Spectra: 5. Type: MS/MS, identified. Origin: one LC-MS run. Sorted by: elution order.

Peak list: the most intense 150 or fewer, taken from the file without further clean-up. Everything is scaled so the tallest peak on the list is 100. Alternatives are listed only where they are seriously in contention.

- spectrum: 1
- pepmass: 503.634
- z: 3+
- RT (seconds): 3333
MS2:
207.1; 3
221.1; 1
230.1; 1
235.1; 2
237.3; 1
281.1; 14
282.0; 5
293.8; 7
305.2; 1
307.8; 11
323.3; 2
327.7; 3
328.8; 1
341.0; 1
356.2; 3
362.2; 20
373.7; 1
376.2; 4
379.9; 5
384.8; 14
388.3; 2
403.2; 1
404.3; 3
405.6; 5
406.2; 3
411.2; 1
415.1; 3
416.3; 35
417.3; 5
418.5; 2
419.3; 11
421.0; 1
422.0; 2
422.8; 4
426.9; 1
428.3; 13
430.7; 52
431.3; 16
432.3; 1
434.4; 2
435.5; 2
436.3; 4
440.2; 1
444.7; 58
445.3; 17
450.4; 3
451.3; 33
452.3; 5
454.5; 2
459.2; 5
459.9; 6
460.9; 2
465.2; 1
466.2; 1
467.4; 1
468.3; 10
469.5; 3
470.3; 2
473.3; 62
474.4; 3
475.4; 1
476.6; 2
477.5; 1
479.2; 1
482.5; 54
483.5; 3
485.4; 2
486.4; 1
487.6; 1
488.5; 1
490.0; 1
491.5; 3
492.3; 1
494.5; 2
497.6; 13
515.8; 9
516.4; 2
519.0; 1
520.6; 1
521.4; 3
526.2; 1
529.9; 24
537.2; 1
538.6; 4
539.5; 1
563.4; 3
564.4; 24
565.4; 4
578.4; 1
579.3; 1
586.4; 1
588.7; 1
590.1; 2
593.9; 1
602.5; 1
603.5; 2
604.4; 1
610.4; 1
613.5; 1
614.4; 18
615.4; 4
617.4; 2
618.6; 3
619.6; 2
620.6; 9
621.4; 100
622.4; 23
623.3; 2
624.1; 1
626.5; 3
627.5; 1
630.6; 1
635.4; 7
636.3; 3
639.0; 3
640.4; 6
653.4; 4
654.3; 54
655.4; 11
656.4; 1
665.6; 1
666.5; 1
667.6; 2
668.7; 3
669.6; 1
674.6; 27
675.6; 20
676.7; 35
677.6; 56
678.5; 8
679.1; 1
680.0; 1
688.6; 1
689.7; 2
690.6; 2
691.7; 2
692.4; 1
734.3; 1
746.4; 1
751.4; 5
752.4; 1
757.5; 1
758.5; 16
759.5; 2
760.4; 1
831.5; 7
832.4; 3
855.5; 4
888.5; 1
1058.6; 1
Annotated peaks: y1 +K[TMTpro] 451.3, y2 +L 564.4, y3 +G 621.4, y4 +H 758.5, y4 2+ 379.9, y5 +P 855.5, y5 2+ 428.3, b1 +[TMTpro]-Y 468.3, b2 +W 654.3, b3 +P 751.4, b4 2+ +H 444.7, b5 2+ +G 473.3, b6 2+ +L 529.9, p-H2O 3+ 497.6, y1 13C 452.3, y2 13C 565.4, y3 13C 622.4, b2 13C 655.4, b3 13C 752.4, y4 13C 759.5
Ranked matches:
#1 [TMTpro]-YWPHGLK[TMTpro] (high)
Chemical formula: C61[13C]14H111N13[15N]4O15 | Matched intensity: 41%

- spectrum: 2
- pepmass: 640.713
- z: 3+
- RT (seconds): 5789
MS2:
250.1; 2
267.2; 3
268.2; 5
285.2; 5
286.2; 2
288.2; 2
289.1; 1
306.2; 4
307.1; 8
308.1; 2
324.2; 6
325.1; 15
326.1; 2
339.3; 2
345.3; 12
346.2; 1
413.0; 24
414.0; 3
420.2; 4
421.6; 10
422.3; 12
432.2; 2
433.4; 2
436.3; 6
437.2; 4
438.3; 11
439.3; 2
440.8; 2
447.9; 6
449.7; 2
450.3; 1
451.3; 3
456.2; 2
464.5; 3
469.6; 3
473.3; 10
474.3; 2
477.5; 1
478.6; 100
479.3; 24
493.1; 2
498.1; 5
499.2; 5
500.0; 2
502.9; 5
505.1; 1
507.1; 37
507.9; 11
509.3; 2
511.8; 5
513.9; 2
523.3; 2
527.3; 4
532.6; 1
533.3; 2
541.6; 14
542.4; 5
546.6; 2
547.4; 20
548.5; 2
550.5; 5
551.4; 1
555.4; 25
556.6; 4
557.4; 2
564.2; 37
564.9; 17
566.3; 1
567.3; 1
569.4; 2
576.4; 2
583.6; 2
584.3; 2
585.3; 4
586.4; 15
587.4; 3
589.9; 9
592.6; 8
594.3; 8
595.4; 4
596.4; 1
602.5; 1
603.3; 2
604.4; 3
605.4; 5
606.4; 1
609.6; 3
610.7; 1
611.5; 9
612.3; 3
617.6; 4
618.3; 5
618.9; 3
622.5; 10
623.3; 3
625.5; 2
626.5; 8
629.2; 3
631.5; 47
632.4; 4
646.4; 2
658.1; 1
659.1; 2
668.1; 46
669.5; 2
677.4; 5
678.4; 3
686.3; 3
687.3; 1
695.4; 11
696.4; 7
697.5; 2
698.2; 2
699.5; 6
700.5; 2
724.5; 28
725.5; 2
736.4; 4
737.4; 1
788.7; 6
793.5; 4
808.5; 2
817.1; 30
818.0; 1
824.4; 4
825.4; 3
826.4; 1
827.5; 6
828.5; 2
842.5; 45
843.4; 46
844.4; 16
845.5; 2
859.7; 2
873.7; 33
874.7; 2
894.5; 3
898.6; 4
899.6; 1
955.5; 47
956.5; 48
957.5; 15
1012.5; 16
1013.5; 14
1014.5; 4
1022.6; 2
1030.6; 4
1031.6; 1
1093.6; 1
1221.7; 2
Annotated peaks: y3 +GLR 345.3, y4 +Q 473.3, y5 +L 586.4, y6 +I 699.5, y7 +Q 827.5, y8 +A 898.6, y10 2+ +TQ 564.2, y12 2+ +DF 695.4, b4 793.5, b5 +T 894.5, b6 +Q 1022.6, b7 2+ +A 547.4, b8 2+ +Q 611.5, b9 2+ +I 668.1, b10 2+ +L 724.5, b12 2+ +QG 817.1, b13 2+ +L 873.7, y10-H2O 2+ 555.4, y4 13C 474.3, y5 13C 587.4, y6 13C 700.5, y7 13C 828.5, y8 13C 899.6
Ranked matches:
#1 [TMTpro]-LLDFTQAQILQGLR (fairly high)
Chemical formula: C81[13C]7H147N21[15N]2O24 | Matched intensity: 26% | Protein's organism: Homo sapiens

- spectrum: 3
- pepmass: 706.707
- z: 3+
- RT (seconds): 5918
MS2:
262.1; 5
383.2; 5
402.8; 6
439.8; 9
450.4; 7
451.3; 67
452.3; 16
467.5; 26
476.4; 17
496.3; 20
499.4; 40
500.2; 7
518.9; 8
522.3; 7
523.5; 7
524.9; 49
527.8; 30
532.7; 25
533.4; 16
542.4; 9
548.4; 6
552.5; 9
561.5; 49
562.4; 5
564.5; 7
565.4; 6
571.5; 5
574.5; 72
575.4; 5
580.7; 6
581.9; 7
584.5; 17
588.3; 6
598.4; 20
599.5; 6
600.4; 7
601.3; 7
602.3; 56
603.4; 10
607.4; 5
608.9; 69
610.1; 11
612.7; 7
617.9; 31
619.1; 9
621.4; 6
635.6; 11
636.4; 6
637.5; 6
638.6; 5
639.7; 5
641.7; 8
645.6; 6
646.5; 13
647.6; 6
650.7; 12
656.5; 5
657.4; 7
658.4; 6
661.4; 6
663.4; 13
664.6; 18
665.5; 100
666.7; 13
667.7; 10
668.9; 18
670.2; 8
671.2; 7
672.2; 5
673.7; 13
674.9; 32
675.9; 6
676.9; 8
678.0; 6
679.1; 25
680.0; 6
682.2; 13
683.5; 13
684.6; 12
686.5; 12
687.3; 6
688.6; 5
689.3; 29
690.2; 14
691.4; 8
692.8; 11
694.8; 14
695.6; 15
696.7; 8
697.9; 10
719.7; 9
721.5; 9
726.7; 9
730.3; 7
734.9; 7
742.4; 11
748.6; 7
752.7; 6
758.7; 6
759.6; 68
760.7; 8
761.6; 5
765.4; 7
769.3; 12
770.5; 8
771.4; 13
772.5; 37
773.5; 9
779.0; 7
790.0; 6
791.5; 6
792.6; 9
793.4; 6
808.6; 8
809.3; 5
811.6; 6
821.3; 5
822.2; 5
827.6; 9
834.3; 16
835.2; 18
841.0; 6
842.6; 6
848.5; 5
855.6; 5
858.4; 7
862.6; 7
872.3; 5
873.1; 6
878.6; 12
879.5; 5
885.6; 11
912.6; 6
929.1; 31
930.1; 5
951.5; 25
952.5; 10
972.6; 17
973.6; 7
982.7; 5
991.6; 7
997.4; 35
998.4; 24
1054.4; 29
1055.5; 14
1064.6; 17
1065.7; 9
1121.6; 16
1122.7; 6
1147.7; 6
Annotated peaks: y2 +SR 262.1, y4 +FI 522.3, y5 +C[Carbamidomethyl] 682.2, y6 +S 769.3, y8 +PM 997.4, y8 2+ 499.4, y9 +G 1054.4, y9 2+ 527.8, y10 2+ +I 584.5, b3 +[TMTpro]-VGL 574.5, b4 +F 721.5, b6 +TE 951.5, b7 +I 1064.6, b8 +G 1121.6, b8 2+ 561.5, b14 2+ 929.1, b15 2+ +S 972.6, b3 13C 575.4, b6 13C 952.5, y8 13C 998.4, y9 13C 1055.5, b7 13C 1065.7, b8 13C 1122.7
Ranked matches:
#1 [TMTpro]-VGLFTEIGPMSC[Carbamidomethyl]FISR (high)
Chemical formula: C89[13C]7H153N21[15N]2O26S2 | Matched intensity: 24% | Protein's organism: Homo sapiens

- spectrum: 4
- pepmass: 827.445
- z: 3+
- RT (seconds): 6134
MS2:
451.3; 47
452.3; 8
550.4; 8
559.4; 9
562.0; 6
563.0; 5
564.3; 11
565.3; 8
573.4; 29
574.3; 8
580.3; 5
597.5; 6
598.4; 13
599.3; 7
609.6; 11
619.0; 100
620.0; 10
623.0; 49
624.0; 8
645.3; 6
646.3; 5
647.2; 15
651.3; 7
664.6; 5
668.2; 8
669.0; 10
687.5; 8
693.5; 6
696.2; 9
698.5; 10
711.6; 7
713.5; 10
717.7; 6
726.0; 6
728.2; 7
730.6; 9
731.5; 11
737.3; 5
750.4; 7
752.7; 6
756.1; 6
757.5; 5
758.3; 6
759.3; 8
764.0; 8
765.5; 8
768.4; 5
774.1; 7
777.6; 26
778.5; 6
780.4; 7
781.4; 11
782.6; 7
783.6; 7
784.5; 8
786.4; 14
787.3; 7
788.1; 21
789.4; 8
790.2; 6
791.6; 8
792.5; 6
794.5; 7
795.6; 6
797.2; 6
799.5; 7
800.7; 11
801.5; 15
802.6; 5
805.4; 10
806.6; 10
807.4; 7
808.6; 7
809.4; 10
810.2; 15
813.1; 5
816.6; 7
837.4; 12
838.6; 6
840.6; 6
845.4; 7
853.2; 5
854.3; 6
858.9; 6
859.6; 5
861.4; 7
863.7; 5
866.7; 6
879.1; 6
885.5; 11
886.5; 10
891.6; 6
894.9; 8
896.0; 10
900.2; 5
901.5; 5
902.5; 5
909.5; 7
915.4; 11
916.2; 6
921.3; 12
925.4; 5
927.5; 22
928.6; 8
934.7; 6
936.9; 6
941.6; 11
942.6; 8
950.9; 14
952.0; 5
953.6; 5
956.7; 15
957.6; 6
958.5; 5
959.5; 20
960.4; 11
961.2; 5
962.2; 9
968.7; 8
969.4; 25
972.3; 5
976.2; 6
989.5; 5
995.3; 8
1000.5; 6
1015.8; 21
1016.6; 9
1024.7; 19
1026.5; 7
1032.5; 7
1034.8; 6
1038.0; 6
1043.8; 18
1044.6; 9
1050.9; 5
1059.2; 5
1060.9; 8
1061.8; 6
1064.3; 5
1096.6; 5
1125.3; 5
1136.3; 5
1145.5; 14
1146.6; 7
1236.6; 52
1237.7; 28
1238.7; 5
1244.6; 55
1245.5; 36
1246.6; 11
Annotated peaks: y1 +K[TMTpro] 451.3, y2 +V 550.4, y4 +DD 780.4, y5 +M[Oxidation] 927.5, y6 +V 1026.5, y8 +PL 1236.6, y8 2+ 619.0, y14 2+ 941.6, b4 845.4, b5 +G 902.5, b6 +G 959.5, b7 +W 1145.5, b8 +V 1244.6, b8 2+ 623.0, b11 2+ +PLV 777.6, y5-H2O 909.5, y1 13C 452.3, y5 13C 928.6, b6 13C 960.4, b7 13C 1146.6, y8 13C 1237.7, b8 13C 1245.5
Ranked matches:
#1 [TMTpro]-MYVFGGWVPLVM[Oxidation]DDVK[TMTpro] (high)
Chemical formula: C104[13C]14H180N20[15N]4O29S2 | Matched intensity: 34% | Protein's organism: Homo sapiens

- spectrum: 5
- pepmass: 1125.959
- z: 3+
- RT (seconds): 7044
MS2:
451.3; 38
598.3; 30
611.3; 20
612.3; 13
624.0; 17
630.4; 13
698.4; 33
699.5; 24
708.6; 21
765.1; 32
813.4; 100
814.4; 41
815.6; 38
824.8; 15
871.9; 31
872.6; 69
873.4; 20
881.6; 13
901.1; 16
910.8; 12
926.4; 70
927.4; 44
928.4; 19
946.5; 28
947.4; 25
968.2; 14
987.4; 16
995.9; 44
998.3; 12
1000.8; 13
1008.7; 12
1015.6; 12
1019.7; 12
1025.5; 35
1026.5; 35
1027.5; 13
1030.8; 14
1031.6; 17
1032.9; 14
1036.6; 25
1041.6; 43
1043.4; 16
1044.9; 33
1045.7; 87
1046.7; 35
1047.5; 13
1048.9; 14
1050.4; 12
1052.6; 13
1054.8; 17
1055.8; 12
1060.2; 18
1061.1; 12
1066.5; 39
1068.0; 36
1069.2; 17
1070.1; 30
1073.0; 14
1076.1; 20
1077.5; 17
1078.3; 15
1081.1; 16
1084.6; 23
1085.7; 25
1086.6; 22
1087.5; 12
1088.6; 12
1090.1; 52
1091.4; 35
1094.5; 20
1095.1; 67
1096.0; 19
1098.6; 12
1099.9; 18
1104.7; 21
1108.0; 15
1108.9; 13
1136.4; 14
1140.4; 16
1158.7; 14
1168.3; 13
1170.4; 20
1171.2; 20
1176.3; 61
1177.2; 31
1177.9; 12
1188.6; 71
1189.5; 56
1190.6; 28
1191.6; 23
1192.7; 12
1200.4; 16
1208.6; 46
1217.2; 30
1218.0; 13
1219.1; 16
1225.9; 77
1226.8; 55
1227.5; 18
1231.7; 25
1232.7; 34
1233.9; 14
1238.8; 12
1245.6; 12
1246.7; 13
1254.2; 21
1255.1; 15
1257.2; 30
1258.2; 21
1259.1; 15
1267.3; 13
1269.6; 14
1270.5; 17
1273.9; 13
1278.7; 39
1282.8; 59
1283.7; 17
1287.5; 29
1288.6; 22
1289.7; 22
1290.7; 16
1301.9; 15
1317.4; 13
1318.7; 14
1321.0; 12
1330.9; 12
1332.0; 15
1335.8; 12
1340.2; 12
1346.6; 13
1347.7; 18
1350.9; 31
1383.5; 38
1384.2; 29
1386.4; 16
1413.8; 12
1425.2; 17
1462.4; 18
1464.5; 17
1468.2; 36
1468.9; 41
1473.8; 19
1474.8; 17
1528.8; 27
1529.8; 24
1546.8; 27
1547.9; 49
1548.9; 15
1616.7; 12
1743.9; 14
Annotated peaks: y1 +K[TMTpro] 451.3, y2 +C[Carbamidomethyl] 611.3, y3 +S 698.4, y4 +D 813.4, y5 +I 926.4, y6 +V 1025.5, y7 +Y 1188.6, y8 +V 1287.5, y15 2+ 1015.6, y16 2+ +T 1066.5, b3 +[TMTpro]-VIL 630.4, b7 1045.7, b9 +AE 1245.6, b10 +T 1346.6, b12 +SI 1546.8, b13 2+ +T 824.8, b16 2+ +IND 995.9, b19 2+ +VVY 1176.3, b20 2+ +V 1225.9, b23 2+ +IDS 1383.5, b8-H2O 1098.6, b12-H2O 2+ 765.1, y4 13C 814.4, y5 13C 927.4, b7 13C 1046.7, y7 13C 1189.5, y8 13C 1288.6
Ranked matches:
#1 [TMTpro]-VILSTNIAETSITINDVVYVIDSC[Carbamidomethyl]K[TMTpro] (high)
Chemical formula: C137[13C]14H253N31[15N]4O48S | Matched intensity: 29% | Protein's organism: Homo sapiens

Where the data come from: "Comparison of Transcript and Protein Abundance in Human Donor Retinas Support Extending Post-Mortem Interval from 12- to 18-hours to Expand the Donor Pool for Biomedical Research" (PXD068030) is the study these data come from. Material from Homo sapiens was analysed. Recorded for this sample: material: retina (macular punch inferior to fovea); mixed in multiplex: post-mortem interval 12 h and 18 h, 7 donors; fraction: high pH fraction 34% acetonitrile. For digestion, trypsin was used. MS2 spectra: CID, acquired on Orbitrap Eclipse. Fragments were measured at unit resolution, so match them within 0.5 m/z.